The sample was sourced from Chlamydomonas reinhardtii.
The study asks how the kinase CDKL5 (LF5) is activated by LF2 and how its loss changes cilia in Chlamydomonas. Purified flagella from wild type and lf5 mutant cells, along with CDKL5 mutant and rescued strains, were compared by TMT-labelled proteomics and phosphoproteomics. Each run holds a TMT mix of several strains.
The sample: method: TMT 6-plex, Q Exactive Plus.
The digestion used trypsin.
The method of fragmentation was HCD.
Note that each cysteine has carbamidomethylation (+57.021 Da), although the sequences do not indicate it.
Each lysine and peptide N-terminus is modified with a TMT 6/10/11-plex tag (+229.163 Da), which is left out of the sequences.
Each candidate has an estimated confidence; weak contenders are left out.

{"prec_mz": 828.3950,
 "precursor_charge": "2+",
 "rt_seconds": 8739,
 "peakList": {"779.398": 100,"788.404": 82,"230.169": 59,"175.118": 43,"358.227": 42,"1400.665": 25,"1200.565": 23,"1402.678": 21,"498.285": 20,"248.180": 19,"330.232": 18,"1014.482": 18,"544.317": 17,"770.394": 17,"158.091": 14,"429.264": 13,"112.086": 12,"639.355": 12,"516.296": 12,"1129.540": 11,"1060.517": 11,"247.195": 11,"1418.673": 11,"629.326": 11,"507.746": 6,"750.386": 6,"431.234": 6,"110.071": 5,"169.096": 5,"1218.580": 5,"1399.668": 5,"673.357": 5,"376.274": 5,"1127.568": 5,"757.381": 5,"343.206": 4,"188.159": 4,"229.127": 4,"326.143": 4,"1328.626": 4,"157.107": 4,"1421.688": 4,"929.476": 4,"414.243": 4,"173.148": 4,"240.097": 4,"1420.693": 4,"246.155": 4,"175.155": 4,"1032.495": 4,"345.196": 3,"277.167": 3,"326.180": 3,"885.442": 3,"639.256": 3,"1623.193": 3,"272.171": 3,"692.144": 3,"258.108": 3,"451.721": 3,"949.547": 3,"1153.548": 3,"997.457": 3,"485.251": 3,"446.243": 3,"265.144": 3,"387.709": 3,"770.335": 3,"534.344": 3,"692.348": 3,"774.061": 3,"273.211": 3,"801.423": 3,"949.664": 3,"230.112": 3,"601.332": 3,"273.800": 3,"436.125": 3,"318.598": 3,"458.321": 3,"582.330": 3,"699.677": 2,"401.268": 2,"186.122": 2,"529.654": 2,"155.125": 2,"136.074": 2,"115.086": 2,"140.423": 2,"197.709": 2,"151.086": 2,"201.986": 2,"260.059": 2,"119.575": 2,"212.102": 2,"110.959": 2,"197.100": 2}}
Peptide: QAS(ph)MQQELANAR (0.99)
Elemental formula: C61[13C]4H112N20[15N]O25PS
Calculated mass: 1654.7701 Da
Error: +3.2 ppm
Matched intensity: 54%
Bond coverage: 10 of 11
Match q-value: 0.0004
Protein match: Cilia- and flagella-associated protein 45 (CFAP45, A8I9E8)
Protein positions: 369-380
Observed mass: 1654.775 Da
Explained peaks: 112.09 R-NH3 immonium, 157.11 y_1-H2O, 158.09 y_1-NH3, 175.12 y_1, 229.13 y_2-NH3, 230.11 internal QE-CO, 230.17 cleaved tag, 240.10 internal QE-H2O, 246.16 y_2, 258.11 internal QE, 330.23 a_1, 358.23 b_1, 401.27 a_2, 429.26 b_2, 431.23 y_4, 498.29 b_3-H3PO4, 544.32 y_5, 629.33 b_4-H3PO4, 673.36 y_6, 757.38 b_5-H3PO4, 779.40 p-H3PO4++, 801.42 y_7, 885.44 b_6-H3PO4, 929.48 y_8, 1014.48 b_7-H3PO4, 1060.52 y_9, 1127.57 b_8-H3PO4, 1129.54 y_10-H3PO4, 1200.57 y_11-H3PO4